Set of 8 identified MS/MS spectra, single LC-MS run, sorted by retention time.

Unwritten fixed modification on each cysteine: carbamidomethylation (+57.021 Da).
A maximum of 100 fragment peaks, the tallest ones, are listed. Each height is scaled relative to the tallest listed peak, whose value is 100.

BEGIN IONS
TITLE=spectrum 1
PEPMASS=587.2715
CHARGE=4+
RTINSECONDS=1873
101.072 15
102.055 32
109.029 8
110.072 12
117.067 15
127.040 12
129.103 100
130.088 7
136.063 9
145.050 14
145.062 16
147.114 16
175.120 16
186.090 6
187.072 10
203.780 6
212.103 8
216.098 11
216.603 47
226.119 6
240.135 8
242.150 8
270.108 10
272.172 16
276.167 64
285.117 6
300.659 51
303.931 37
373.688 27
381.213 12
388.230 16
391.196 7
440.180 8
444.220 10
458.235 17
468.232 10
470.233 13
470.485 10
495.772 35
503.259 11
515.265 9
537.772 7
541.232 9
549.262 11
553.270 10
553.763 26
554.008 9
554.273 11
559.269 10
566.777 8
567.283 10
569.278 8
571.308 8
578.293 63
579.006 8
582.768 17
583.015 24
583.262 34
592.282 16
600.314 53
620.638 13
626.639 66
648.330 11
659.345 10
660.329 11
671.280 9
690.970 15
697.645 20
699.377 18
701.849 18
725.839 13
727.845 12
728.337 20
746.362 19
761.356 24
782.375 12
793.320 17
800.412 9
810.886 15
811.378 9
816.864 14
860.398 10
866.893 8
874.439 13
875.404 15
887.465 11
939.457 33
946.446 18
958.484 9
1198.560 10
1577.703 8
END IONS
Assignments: y1 +R at 175.120, y2 +T at 276.167, y3 +D at 391.196, y5 +EK at 648.330, y6^2 +L at 381.213, y9^2 +TED at 553.763, y12^2 +TQD at 725.839, b12^2 at 671.280, b14^2 +ED at 793.320, b18^3 at 690.970, b2-NH3 at 240.135, b5-NH3 at 541.232, b8-NH3^2 at 440.180, p-H2O^4 at 582.768, p-NH3^4 at 583.015, Q immonium at 101.072, E immonium at 102.055, H immonium at 110.072, p-NH3^4 13C at 583.262
Suggested sequence: KQGEDNSHTQDTEDLEKDTR (confidence 90%)
Protein match: Protein LYRIC (Mtdh, Q80WJ7); Protein positions: 448-467

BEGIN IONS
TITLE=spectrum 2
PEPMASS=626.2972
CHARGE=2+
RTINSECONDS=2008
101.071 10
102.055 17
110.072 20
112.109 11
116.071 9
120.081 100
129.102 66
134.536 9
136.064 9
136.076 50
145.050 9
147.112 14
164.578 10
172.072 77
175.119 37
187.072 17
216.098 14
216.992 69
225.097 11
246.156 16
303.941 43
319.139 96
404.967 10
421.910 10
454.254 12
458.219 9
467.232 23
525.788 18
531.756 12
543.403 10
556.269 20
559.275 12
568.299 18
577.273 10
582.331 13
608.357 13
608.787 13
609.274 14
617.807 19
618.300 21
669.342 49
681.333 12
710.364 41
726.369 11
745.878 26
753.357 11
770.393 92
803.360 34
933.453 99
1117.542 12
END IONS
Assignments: y1 +R at 175.119, y2 +A at 246.156, y4 +AH at 454.254, y5 +N at 568.299, y6 +T at 669.342, y7 +T at 770.393, y8 +Y at 933.453, y8^2 at 467.232, b2 +NG at 172.072, b3 +F at 319.139, y7-NH3 at 753.357, y8-H2O^2 at 458.219, y9-H2O^2 at 531.756, internal TN at 216.098, H immonium at 110.072, F immonium at 120.081, Y immonium at 136.076
Suggested sequence: NGFYTTNAHAR (confidence 99%)
Protein match: N-acetylgalactosamine-6-sulfatase (Galns, Q571E4); Protein positions: 92-102

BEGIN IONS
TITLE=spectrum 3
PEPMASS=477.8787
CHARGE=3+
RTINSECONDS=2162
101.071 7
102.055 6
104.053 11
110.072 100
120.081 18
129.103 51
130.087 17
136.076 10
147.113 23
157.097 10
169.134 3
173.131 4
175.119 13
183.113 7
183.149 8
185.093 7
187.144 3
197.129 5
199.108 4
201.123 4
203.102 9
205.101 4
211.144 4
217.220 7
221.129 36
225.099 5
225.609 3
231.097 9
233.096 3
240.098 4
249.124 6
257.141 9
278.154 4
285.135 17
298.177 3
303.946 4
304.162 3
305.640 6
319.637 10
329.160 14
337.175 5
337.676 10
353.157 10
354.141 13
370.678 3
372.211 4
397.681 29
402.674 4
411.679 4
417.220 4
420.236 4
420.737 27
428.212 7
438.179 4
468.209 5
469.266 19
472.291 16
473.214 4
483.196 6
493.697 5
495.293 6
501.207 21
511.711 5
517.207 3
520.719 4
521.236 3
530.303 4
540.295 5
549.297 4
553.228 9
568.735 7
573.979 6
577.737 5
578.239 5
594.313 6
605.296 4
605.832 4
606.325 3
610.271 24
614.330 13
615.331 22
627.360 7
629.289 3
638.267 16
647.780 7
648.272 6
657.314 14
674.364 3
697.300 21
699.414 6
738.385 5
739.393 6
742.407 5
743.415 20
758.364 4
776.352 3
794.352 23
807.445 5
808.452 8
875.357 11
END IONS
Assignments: y1 +K at 147.113, y2 +M at 278.154, y5 +MSN at 610.271, y5^2 at 305.640, y6 +S at 697.300, y7 +P at 794.352, y7^2 at 397.681, y11^2 at 647.780, b2 +HF at 285.135, b4 +SE at 501.207, b5 +H at 638.267, b5^2 at 319.637, b7^2 +PS at 411.679, b9^2 +MS at 520.719, b10^2 +N at 577.737, y1-H2O at 129.103, y1-NH3 at 130.087, y7-H2O at 776.352, b4-H2O at 483.196, b7-H2O^2 at 402.674, b9-H2O^2 at 511.711, b10-H2O^2 at 568.735, a2 at 257.141, a4 at 473.214, internal SEH at 354.141, internal PSMSN at 517.207, E immonium at 102.055, M immonium at 104.053, H immonium at 110.072, F immonium at 120.081, b10^2 13C at 578.239
Suggested sequence: HFSEHPSMSNMK (confidence 99%)
Protein match: 17S U2 SnRNP complex component HTATSF1 (Htatsf1, Q8BGC0); Protein positions: 402-413

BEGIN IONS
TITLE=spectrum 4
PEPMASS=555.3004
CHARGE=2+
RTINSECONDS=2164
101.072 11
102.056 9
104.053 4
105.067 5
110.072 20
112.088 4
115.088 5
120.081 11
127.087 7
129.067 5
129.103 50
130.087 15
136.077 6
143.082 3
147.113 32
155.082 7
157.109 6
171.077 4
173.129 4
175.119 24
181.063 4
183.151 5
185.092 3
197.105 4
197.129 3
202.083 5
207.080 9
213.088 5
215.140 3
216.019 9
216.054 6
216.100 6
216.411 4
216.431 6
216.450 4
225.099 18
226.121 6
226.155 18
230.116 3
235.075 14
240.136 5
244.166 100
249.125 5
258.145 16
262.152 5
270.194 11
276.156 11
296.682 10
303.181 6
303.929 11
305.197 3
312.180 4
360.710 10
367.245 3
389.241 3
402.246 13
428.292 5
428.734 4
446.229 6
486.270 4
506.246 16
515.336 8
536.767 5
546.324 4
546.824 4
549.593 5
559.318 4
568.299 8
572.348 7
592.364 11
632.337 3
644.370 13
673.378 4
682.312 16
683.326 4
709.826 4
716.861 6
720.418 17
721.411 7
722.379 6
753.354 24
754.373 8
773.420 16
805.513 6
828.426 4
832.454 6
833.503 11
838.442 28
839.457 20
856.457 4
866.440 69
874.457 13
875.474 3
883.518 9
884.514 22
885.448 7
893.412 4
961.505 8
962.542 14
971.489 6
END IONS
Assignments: y1 +K at 147.113, y2 +P at 244.166, y4 +AI at 428.292, b6 at 682.312, b7 +A at 753.354, b8 +I at 866.440, y1-H2O at 129.103, y1-NH3 at 130.087, y2-H2O at 226.155, a8 at 838.442, E immonium at 102.056, R-NH3 immonium at 112.088
Suggested sequence: RSPPEDAIPK (confidence 90%)
Protein match: Regulator of chromosome condensation (Rcc1, Q8VE37); Protein positions: 10-19
Probably mixed in: RLPPQQIEK (2+, m/z 554.83): b2 at 270.194, y2 at 276.156, b3 at 367.245, y3 at 389.241, b6 at 720.418, b7 at 833.503, b8 at 962.542

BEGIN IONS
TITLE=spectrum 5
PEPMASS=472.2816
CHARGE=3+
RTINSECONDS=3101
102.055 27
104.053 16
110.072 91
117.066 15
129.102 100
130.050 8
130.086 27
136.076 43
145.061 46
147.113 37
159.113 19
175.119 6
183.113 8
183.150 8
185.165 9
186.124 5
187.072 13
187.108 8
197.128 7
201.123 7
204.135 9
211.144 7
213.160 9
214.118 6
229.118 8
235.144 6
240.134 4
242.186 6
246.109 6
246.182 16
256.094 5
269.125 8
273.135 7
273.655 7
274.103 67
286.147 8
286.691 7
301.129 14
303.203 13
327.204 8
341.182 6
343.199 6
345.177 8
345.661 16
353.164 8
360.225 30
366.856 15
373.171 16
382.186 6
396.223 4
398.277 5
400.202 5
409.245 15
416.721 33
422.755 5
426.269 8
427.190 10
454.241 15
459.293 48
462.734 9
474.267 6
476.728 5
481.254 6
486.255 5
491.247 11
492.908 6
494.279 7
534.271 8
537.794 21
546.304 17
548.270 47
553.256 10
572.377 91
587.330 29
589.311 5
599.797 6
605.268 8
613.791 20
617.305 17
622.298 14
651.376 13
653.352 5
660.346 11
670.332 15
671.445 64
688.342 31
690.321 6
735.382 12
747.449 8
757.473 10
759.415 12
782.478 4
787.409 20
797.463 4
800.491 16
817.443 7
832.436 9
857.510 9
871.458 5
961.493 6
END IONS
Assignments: y1 +K at 147.113, y2 +G at 204.135, y3 +V at 303.203, y8 at 817.443, y10^2 +GL at 494.279, y11^2 +S at 537.794, y12^2 +V at 587.330, y13^2 +K at 651.376, b2 +IK at 242.186, y1-H2O at 129.102, y1-NH3 at 130.086, y2-H2O at 186.124, y2-NH3 at 187.108
Suggested sequence: IKVSGLGDKVDVGK (confidence 90%)
Protein match: Filamin-A (Flna, Q8BTM8); Protein positions: 974-987
Probably mixed in: SGEVLVNVK (2+, m/z 472.78): b2 at 145.061, y2 at 246.182, b3 at 274.103, y3 at 360.225, b4 at 373.171, y4 at 459.293, b5 at 486.255, y5 at 572.377, y6 at 671.445, y7 at 800.491, y8 at 857.510

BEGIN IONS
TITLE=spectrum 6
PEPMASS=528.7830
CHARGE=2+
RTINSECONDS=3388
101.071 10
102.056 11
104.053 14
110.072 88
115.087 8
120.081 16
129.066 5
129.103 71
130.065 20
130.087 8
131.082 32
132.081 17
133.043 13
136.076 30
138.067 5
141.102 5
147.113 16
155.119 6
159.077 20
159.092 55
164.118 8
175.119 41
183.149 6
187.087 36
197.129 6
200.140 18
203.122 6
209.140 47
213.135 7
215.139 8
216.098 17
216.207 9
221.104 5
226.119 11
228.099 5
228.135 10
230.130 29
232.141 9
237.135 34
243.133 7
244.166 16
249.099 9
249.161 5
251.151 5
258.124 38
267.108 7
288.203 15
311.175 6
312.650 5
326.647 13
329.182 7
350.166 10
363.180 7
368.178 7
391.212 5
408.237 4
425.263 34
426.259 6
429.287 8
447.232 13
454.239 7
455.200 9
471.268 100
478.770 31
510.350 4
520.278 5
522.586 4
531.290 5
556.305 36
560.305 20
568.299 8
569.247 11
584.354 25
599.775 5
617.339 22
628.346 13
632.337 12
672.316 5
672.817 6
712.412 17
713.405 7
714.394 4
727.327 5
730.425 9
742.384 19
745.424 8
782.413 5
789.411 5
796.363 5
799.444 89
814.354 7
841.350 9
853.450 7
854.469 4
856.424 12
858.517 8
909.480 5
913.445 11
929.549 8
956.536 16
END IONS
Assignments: y1 +R at 175.119, y5 at 471.268, y6 +L at 584.354, y7 +Q at 712.412, y8 +S at 799.444, b2 +AW at 258.124, y5-NH3 at 454.239, y8-NH3 at 782.413, b4-H2O at 455.200, a2 at 230.130, internal PGA at 226.119, internal SQL at 329.182, Q immonium at 101.071, W immonium at 159.092
Suggested sequence: AWSQLPGAAR (confidence 99%)
Protein match: Aldehyde dehydrogenase family 16 member A1 (Aldh16a1, Q571I9); Protein positions: 92-101
Probably mixed in: KALLTLADGR (2+, m/z 529.32): b2 at 200.140, y2 at 232.141, y5 at 531.290, y6 at 632.337, y7 at 745.424, y9 at 929.549

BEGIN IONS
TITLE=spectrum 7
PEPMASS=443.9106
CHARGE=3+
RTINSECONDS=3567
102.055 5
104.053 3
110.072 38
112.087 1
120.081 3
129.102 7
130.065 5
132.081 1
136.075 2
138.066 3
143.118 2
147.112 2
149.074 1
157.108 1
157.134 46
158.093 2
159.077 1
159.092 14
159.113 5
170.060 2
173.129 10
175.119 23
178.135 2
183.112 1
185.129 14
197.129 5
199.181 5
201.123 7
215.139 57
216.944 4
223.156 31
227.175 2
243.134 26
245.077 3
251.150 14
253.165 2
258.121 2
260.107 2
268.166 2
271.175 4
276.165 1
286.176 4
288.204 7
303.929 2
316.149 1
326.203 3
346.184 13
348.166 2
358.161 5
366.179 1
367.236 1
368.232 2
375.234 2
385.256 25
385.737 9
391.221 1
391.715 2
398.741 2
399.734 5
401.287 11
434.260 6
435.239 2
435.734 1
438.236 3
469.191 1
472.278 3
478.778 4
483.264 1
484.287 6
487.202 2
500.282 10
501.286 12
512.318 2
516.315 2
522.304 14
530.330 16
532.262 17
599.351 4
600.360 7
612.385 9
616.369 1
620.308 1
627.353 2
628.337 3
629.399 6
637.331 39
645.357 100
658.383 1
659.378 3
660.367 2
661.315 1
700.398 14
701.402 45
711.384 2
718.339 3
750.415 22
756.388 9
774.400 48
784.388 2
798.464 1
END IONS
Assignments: y1 +R at 175.119, y3 +GN at 346.184, y4 +W at 532.262, y5 +W at 718.339, b4 at 484.287, b5 +K at 612.385, b6 +W at 798.464, b6^2 at 399.734, y1-H2O at 157.108, y1-NH3 at 158.093, y4-NH3^2 at 258.121, b2-NH3 at 253.165, b6-NH3^2 at 391.221, p-NH3^3 at 438.236, R-NH3 immonium at 112.087, W immonium at 159.092
Suggested sequence: LRVDKWWGNR (confidence 90%)
Probably mixed in: AITVDPIR (2+, m/z 442.76): b2 at 185.129, b3 at 286.176, y2 at 288.204, y3 at 385.256, y4 at 500.282, y5 at 599.351, y6 at 700.398

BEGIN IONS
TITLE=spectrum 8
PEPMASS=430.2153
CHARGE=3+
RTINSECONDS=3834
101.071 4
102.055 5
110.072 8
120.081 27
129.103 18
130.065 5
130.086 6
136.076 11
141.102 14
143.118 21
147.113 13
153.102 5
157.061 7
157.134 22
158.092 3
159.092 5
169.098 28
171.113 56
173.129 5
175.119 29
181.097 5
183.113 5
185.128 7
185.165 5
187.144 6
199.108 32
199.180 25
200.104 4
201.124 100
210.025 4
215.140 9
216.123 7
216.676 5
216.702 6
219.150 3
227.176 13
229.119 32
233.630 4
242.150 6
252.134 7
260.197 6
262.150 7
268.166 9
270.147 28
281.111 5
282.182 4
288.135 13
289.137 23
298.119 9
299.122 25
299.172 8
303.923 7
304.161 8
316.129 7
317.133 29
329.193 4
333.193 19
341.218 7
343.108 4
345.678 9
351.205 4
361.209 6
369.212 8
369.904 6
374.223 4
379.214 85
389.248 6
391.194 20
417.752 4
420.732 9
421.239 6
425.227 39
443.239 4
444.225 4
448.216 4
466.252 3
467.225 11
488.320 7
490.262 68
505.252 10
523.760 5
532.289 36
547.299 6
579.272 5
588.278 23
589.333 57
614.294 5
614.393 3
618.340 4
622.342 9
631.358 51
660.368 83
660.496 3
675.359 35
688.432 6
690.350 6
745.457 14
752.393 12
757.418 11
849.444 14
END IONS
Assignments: y1 +R at 175.119, y2 +E at 304.161, y3 +Y at 467.225, y4 +F at 614.294, y7^2 +RFE at 523.760, y8^2 +E at 588.278, y1-NH3 at 158.092, y8-H2O^2 at 579.272, a2 at 215.140, E immonium at 102.055, F immonium at 120.081, Y immonium at 136.076
Suggested sequence: LERFEFYER (confidence 90%)
Protein match: Fucose mutarotase (Fuom, Q8R2K1); Protein positions: 114-122

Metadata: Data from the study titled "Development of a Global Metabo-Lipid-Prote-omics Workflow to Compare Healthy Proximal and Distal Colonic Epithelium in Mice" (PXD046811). Organism of origin: Mus musculus. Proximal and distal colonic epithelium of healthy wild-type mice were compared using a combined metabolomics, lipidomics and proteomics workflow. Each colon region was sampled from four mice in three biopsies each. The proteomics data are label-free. Sample conditions: genotype: wild type; health: healthy. Peptides were produced with trypsin as the protease. Spectra from Q Exactive HF-X, fragmentation method HCD.